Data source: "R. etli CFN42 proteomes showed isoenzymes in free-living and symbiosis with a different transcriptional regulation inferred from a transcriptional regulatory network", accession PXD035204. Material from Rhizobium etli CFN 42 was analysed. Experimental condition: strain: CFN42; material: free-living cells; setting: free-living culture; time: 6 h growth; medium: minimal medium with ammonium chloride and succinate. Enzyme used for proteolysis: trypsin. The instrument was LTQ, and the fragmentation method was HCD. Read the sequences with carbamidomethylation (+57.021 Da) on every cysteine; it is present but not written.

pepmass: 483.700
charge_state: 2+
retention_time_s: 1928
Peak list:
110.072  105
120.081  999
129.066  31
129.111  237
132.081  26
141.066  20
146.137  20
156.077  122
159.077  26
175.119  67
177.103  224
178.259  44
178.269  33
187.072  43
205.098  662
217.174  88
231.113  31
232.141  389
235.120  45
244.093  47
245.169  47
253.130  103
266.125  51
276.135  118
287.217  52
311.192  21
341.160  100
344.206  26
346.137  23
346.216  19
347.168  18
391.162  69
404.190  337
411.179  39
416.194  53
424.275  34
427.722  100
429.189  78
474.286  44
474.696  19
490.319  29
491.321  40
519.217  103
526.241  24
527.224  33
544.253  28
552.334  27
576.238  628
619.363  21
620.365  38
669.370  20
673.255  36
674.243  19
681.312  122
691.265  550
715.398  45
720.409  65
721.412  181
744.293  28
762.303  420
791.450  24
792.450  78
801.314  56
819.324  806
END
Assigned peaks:
mz,ion
175.119,y1
232.141,y2
347.168,y3
404.190,y4
519.217,y5
576.238,y6
691.265,y7
346.137,y7^2
762.303,y8
819.324,y9
205.098,b2
276.135,b3
391.162,b4
673.255,y7-18
674.243,y7-17
744.293,y8-18
801.314,y9-18
177.103,a2
474.696,parent-18^2
129.066,internal GA
159.077,internal AD-28
187.072,internal AD
244.093,internal GAD
120.081,immonium F
Leading candidate: FGADGDGDGR
Confidence: 99%
Competing matches: none found
Modified residues: none | Theoretical neutral mass: 965.3839 Da | Cleavages seen: 9 of 9 | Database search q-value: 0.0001 | Protein: Membrane-bound lytic murein transglycosylase protein (RHE_CH04101, Q2K2U2) | Order not fixed by the main ion series: none